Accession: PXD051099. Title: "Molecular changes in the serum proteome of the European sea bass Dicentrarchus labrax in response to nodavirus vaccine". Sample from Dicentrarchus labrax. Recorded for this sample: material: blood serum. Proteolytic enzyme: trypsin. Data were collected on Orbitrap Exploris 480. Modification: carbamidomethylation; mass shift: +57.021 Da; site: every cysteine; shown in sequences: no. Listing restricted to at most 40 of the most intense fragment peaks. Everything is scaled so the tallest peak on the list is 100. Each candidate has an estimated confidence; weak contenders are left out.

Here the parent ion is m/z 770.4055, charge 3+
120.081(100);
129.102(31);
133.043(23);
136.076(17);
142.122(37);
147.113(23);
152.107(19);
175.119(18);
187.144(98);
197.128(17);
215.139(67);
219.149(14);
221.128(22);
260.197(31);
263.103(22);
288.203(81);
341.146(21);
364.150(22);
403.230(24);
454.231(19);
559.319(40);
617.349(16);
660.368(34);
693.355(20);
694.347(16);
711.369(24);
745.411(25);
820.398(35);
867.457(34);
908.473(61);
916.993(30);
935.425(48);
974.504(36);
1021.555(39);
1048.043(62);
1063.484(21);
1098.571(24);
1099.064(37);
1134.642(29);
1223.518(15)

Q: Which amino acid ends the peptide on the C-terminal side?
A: It is lysine (K).

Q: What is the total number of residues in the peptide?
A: The peptide is 19 residues long.

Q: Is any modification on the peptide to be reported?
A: Modifications to report: none.

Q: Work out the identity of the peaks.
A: 147.11 y1 +K | 260.20 y2 +L | 617.35 y5 +EEV | 745.41 y6 +Q | 908.47 y7 +Y | 1021.56 y8 +L | 1134.64 y9 +L | 867.46 y14^2+ | 916.99 y15^2+ +V | 974.50 y16^2+ +D | 1048.04 y17^2+ +F | 1098.57 y18^2+ +T | 215.14 b2 +LT | 129.10 y1-H2O | 197.13 b2-H2O | 187.14 a2 | 263.10 internal-FD | 364.15 internal-TFD | 120.08 F immonium | 136.08 Y immonium | 1099.06 y18^2+ isotope

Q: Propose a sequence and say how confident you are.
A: LTFDVNQDNKLLYQEEVLK (high, 99%)